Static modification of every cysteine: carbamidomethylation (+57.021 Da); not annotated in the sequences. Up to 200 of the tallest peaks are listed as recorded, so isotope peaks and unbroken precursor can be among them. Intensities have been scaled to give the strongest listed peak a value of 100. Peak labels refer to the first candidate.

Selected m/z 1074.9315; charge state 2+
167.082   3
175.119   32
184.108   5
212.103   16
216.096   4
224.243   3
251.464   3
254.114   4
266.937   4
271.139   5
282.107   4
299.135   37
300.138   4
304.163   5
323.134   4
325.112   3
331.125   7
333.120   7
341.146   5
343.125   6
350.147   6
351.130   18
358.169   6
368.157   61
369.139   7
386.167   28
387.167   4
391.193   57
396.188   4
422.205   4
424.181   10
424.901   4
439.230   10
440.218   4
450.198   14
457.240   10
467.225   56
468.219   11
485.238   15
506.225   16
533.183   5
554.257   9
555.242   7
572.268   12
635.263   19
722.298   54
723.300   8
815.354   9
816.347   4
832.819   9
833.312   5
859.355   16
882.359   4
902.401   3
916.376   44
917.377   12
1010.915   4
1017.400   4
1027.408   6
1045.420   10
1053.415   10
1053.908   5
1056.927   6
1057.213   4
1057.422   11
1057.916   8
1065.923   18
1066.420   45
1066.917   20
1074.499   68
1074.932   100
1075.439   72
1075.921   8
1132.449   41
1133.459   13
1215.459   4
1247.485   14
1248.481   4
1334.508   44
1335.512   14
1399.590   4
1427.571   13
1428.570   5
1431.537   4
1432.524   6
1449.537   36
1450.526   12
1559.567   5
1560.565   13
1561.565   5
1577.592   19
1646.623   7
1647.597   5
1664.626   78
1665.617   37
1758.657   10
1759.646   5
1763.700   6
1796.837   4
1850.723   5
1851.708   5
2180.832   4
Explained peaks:
175.119: y1
304.163: y2
391.193: y3
506.225: y4
635.263: y5
722.298: y6
859.355: y7
916.376: y8
1045.420: y9
1132.449: y10
1247.485: y11
1334.508: y12
1449.537: y13
1577.592: y14
1664.626: y15
832.819: y15 2+
1763.700: y16
882.359: y16 2+
1850.723: y17
212.103: b2
299.135: b3
386.167: b4
485.238: b5
572.268: b6
815.354: b8
1427.571: b14
1758.657: b17
1027.408: y9-H2O
1431.537: y13-H2O
1432.524: y13-NH3
1560.565: y14-NH3
1646.623: y15-H2O
1647.597: y15-NH3
282.107: b3-NH3
368.157: b4-H2O
369.139: b4-NH3
467.225: b5-H2O
554.257: b6-H2O
555.242: b6-NH3
184.108: a2
271.139: a3
457.240: a5
1065.923: p-H2O 2+
1066.420: p-NH3 2+
1074.932: p 2+
216.096: int(SQ)
331.125: int(SQD)
300.138: b3 isotope
387.167: b4 isotope
723.300: y6 isotope
917.377: y8 isotope
1066.917: p-NH3 2+ isotope
1075.439: p 2+ isotope
1133.459: y10 isotope
1248.481: y11 isotope
1335.512: y12 isotope
1428.570: b14 isotope
1561.565: y14-NH3 isotope
1665.617: y15 isotope
1759.646: b17 isotope
Ranking:
1. [Delta:H(2)C(2)]-QGSSVSQDSDSEGHSEDSER | fairly high
Mods: an acetaldehyde adduct on the N-terminus; Theoretical neutral mass: 2147.8475 Da; Intensity explained: 79%; Bonds covered: 18 of 19; Species: Homo sapiens

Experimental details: This one is from Homo sapiens. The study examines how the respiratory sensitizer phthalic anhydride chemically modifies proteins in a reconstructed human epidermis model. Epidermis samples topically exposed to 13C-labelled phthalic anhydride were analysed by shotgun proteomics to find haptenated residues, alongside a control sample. Protease for the digest: trypsin. Instrument | Q Exactive HF.